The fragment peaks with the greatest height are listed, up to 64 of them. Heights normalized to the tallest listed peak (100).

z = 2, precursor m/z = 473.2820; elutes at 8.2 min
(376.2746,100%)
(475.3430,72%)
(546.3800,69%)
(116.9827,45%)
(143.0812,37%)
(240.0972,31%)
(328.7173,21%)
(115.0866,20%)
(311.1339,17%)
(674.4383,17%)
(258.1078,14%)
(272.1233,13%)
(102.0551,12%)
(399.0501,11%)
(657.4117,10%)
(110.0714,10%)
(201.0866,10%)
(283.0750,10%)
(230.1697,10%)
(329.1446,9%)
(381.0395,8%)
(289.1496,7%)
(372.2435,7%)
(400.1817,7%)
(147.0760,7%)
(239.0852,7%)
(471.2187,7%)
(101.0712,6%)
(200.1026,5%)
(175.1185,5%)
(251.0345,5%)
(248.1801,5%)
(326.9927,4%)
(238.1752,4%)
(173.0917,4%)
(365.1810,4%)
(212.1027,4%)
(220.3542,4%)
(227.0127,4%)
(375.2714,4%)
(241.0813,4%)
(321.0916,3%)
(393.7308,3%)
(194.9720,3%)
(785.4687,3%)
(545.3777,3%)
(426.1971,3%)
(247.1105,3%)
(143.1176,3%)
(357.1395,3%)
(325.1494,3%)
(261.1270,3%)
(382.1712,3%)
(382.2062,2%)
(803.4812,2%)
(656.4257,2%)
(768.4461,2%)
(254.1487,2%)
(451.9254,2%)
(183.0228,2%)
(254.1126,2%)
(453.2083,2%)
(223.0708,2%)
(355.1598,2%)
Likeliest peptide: AAEQAVK[+229.1629]
Confidence: very strong
Modifications: a TMT 6/10/11-plex tag on K7 | Mass error: +0.1 ppm | Share of listed intensity explained: 69% | Bond coverage: 5 of 6 | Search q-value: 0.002 | Measured neutral mass: 944.549 Da | Stretches of unproven order: none
Peaks accounted for: Q immonium at 101.0712, E immonium at 102.0551, a2 at 115.0866, b2 at 143.0812, int. AE-CO at 173.0917, int. QA at 200.1026, int. AE at 201.0866, whole tag at 230.1697, int. EQ-H2O at 240.0972, b3-H2O at 254.1126, int. EQ at 258.1078, b3 at 272.1233, int. AEQ-H2O at 311.1339, int. AEQ at 329.1446, y1 at 376.2746, b4-H2O at 382.1712, y5-NH3 2+ at 393.7308, b4 at 400.1817, b5-H2O at 453.2083, b5 at 471.2187, y2 at 475.3430, y3 at 546.3800, y4-H2O at 656.4257, y4-NH3 at 657.4117, y4 at 674.4383, y5-H2O at 785.4687, y5 at 803.4812

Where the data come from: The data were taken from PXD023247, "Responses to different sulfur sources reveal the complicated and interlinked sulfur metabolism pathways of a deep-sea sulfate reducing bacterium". The sample is from Oceanidesulfovibrio marinus. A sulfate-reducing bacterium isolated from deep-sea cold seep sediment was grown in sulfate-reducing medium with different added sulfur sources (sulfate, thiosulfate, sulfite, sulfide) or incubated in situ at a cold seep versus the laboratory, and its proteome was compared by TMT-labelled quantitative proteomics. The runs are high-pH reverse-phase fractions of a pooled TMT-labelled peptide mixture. The peptides result from digestion with trypsin. Acquired on Q Exactive Plus with HCD.